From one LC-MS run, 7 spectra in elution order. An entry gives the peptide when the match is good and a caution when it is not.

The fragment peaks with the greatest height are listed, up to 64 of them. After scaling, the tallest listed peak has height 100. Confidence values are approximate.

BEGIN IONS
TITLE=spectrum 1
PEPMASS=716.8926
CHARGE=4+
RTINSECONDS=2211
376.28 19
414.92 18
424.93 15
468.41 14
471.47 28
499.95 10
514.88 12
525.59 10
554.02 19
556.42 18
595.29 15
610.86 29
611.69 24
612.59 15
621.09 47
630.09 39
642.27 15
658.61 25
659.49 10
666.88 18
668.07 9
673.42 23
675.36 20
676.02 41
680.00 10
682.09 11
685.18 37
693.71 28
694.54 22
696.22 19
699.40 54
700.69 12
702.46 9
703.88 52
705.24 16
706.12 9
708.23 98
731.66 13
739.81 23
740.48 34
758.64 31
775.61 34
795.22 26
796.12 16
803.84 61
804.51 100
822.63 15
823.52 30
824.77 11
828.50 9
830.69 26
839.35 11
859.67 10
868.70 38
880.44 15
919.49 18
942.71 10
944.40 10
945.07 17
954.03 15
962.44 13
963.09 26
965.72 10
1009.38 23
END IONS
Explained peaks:
y1	376.28
y10^2	775.61
y11^2	803.84
y12^2	868.70
y14^2	962.44
b5	828.50
b5^2	414.92
b7^2	514.88
b9^2	630.09
b10^2	658.61
b12^2	758.64
b16^2	965.72
b2 or b6^2	471.47
Peptide matches:
1. K[TMT6plex]LEEVLSTEGAEENGNSDK[TMT6plex]K[TMT6plex], probability 98%
Modifications: a TMT 6/10/11-plex tag on K1, a TMT 6/10/11-plex tag on K19 and a TMT 6/10/11-plex tag on K20
Intensity explained: 22%
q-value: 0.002
Organism: Homo sapiens
Neutral mass: 2863.541 Da
Order not shown by the fragments: K1-V5, A11-E12, E13-N16, S17-K19

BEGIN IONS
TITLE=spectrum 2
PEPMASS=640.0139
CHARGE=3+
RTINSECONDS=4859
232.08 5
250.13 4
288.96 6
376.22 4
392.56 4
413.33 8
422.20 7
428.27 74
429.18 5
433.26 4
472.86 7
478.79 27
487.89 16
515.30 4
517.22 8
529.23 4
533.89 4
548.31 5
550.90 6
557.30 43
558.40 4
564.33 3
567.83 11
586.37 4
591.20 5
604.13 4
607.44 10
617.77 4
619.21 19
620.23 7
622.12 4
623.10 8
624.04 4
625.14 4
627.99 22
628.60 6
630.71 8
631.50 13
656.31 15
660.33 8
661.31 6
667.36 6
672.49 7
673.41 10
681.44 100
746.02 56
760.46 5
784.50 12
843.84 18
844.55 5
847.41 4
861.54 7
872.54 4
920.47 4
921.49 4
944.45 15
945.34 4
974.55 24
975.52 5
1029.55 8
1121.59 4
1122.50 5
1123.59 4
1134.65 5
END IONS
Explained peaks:
y2	232.08
y4	428.27
y5	557.30
y6	656.31
y7	784.50
y8	944.45
y8^2	472.86
y9^2	529.23
b3	515.30
b5	673.41
b6	760.46
b7	861.54
b8	974.55
b8^2	487.89
b9	1134.65
b9^2	567.83
b11^2	681.44
b12^2	746.02
b14^2	843.84
b15^2	872.54
b8-H2O^2	478.79
y4 13C	429.18
y5 13C	558.40
y8 13C	945.34
b8 13C	975.52
Peptide matches:
1. [TMT6plex]-ALTSASTLC[Carbamidomethyl]QVEPVGR, probability 99%
Modifications: a TMT 6/10/11-plex tag on the N-terminus and carbamidomethylation on C9
Intensity explained: 66%
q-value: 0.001
Organism: Homo sapiens
Neutral mass: 1917.020 Da
Order not shown by the fragments: A1-T3, S4-A5, P13-V14

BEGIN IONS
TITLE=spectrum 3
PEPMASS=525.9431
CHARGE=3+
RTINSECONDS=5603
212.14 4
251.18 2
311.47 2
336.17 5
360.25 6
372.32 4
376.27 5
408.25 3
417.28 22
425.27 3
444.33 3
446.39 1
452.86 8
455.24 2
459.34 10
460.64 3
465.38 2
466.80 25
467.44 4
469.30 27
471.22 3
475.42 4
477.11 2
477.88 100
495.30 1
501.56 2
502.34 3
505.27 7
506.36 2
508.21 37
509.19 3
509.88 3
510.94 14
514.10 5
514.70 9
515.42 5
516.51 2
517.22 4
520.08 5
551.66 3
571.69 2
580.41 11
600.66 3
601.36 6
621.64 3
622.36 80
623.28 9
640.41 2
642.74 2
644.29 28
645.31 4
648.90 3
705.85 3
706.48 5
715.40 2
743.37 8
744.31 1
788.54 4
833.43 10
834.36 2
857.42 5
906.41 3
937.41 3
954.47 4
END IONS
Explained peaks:
y5	644.29
y6	743.37
y6^2	372.32
y7	857.42
y8	954.47
y8^2	477.88
b3	459.34
b4	622.36
b6	833.43
b7^2	466.80
b9^2	580.41
b10^2	648.90
b11^2	705.85
b8-H2O^2	514.70
y3 or b6^2	417.28
y5 13C	645.31
y6 13C	744.31
b6 13C	834.36
Peptide matches:
1. [TMT6plex]-TAGYPNVNIHNF, probability 99%
Modifications: a TMT 6/10/11-plex tag on the N-terminus
Intensity explained: 59%
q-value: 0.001
Organism: Homo sapiens
Neutral mass: 1574.807 Da
Order not shown by the fragments: T1-G3, N8-I9

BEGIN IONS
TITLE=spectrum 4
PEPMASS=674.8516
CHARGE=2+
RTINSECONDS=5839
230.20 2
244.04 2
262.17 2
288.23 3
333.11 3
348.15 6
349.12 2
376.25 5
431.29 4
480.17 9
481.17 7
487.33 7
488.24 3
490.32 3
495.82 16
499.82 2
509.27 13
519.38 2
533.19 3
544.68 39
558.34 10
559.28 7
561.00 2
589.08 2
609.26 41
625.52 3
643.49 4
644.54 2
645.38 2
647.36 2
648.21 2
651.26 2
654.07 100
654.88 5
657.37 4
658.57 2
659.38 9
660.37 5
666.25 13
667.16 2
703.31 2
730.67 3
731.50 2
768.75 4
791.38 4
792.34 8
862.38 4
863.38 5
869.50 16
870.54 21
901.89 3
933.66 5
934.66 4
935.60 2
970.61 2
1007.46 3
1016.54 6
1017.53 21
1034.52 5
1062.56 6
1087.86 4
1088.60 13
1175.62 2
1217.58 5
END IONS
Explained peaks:
y2	262.17
y3	333.11
y4	480.17
y7	791.38
y8	862.38
b3	487.33
b4	558.34
b7	869.50
b8	1016.54
y2-H2O	244.04
Peptide matches:
1. [TMT6plex]-TGVAPDVFAEN, probability 75%
Neutral mass: 1347.689 Da

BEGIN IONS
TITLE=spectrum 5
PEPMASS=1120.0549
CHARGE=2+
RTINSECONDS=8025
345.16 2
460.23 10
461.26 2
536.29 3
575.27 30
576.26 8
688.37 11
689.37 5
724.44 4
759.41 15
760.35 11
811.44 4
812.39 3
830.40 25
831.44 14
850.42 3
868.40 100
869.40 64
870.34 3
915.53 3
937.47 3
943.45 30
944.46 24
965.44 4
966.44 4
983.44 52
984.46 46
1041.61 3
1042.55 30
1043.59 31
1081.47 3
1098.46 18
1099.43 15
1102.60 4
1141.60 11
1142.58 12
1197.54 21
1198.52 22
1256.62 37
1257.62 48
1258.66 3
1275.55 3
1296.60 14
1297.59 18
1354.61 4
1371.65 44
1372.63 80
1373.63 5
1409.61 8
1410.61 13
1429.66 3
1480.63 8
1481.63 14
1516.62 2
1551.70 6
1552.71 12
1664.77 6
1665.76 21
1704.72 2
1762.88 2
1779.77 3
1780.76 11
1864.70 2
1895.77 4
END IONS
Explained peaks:
y2	536.29
y4	724.44
y5	811.44
y6	868.40
y7	983.44
y8	1098.46
y9	1197.54
y10	1296.60
y11	1409.61
y12	1480.63
y13	1551.70
y14	1664.77
y15	1779.77
b1	345.16
b2	460.23
b3	575.27
b4	688.37
b5	759.41
b6	830.40
b7	943.45
b8	1042.55
b9	1141.60
b10	1256.62
b11	1371.65
y6-H2O	850.42
y7-H2O	965.44
y8-NH3	1081.47
y15-NH3	1762.88
b11-NH3	1354.61
b12-H2O	1410.61
a7	915.53
b2 13C	461.26
b3 13C	576.26
b4 13C	689.37
b6 13C	831.44
y6 13C	869.40
y8 13C	1099.43
Peptide matches:
1. [TMT6plex]-DDDIAALVVDN[Deamidated]GSGMC[Carbamidomethyl]K[TMT6plex], probability 99%
Modifications: a TMT 6/10/11-plex tag on the N-terminus, deamidation on N11, carbamidomethylation on C16 and a TMT 6/10/11-plex tag on K17
Intensity explained: 62%
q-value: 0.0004
Organism: Homo sapiens
Neutral mass: 2238.095 Da
Order not shown by the fragments: G14-M15, C16-K17

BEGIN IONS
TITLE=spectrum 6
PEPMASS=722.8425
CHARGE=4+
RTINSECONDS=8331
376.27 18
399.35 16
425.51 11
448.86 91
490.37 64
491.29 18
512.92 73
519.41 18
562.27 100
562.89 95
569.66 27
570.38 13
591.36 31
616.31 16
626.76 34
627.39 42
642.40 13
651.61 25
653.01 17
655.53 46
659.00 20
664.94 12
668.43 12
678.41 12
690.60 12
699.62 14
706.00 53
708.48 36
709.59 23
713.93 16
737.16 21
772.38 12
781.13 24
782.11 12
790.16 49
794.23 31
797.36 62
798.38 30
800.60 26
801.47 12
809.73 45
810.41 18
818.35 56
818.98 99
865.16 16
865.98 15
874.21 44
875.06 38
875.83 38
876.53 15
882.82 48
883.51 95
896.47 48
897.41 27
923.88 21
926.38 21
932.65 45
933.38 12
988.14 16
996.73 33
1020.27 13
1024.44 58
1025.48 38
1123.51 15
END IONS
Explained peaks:
y1	376.27
y2	490.37
y3	591.36
y4	678.41
y6^2	425.51
y8^2	519.41
y10^2	651.61
y11^2	708.48
y12^2	790.16
y13^2	818.35
y14^2	882.82
y15^2	932.65
y16^2	996.73
b3	668.43
b4	797.36
b5	896.47
b6	1024.44
b7	1123.51
b10^2	737.16
b11^2	794.23
b12^2	875.83
b13^2	926.38
b15^2	1020.27
y2 13C	491.29
b4 13C	798.38
b5 13C	897.41
b6 13C	1025.48
Peptide matches:
1. [TMT6plex]-FMC[Carbamidomethyl]EVQVEGYNYTGMGNSTNK[TMT6plex] isolated at M+1, probability 85%
2. [TMT6plex]-FMC[Carbamidomethyl]EVQVEGYN[Deamidated]YTGMGNSTNK[TMT6plex], probability 10%
The 1 Da shift has two readings: isotope or deamidation.
Modifications: a TMT 6/10/11-plex tag on the N-terminus, carbamidomethylation on C3 and a TMT 6/10/11-plex tag on K21
Intensity explained: 41%
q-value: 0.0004
Organism: Homo sapiens
Neutral mass: 2887.341 Da (M+1 peak)
Order not shown by the fragments: F1-C3, G14-M15, G16-N17

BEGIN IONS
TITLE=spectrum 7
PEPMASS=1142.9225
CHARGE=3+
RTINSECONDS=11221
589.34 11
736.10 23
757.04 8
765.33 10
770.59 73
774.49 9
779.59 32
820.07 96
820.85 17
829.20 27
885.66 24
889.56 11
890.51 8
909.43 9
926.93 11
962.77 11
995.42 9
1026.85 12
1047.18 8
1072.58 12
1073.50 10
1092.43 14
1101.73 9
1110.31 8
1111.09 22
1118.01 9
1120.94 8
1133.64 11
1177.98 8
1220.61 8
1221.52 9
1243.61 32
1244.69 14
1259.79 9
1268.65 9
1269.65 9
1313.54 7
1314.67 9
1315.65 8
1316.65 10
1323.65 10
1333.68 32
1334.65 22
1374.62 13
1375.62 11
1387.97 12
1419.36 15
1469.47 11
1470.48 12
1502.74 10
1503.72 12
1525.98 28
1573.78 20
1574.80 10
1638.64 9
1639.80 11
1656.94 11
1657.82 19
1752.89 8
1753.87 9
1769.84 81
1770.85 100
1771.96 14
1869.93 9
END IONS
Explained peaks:
y5	909.43
y6	1072.58
y8	1243.61
y9	1374.62
y10	1502.74
y11	1573.78
y13	1769.84
y13^2	885.66
y16^2	1047.18
y18^3	765.33
y23^2	1419.36
b3	589.34
b5	774.49
b6	889.56
b8	1133.64
b9	1220.61
b10	1333.68
b12^2	779.59
b13	1656.94
b13^2	829.20
b15^2	926.93
b16^2	962.77
b17^2	1026.85
b18^2	1092.43
b19^2	1120.94
b20^2	1177.98
b23^2	1387.97
b24^2	1469.47
b25^2	1525.98
y13-NH3	1752.89
b10-NH3	1316.65
b12-H2O^2	770.59
b13-NH3	1639.80
b13-H2O^2	820.07
b11^2 or y17^3	736.10
y6 13C	1073.50
y8 13C	1244.69
b10 13C	1334.65
y9 13C	1375.62
y11 13C	1574.80
y13 13C	1770.85
Peptide matches:
1. [TMT6plex]-FIVGQDEDSLHSVPVAQMGNYQEYLK[TMT6plex] isolated at M+1, probability 80%
2. [TMT6plex]-FIVGQDEDSLHSVPVAQ[Deamidated]MGNYQEYLK[TMT6plex], probability 10%
The 1 Da shift has two readings: isotope or deamidation.
Organism: Homo sapiens
Neutral mass: 3425.746 Da (M+1 peak)

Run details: Taxon: Homo sapiens. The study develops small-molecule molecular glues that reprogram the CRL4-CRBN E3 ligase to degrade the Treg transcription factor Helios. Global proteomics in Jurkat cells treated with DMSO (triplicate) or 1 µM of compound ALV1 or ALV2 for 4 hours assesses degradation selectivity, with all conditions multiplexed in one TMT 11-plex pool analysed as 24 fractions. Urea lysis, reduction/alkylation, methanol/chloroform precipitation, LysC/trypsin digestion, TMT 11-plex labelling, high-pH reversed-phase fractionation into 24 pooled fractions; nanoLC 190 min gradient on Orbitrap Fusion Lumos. Sample details: run type: fraction series; strain: Jurkat; material: cells; health: T-cell acute lymphoblastic leukemia cell line; time: 4 hours; tmt channels: vehicle (DMSO) x3, ALV1 1 µM, ALV2 1 µM; fraction: 3. Proteins were digested with trypsin. The mass spectrometer used was Orbitrap Fusion Lumos, with CID as the fragmentation method. Low-resolution MS/MS; allow 0.5 m/z on fragment masses.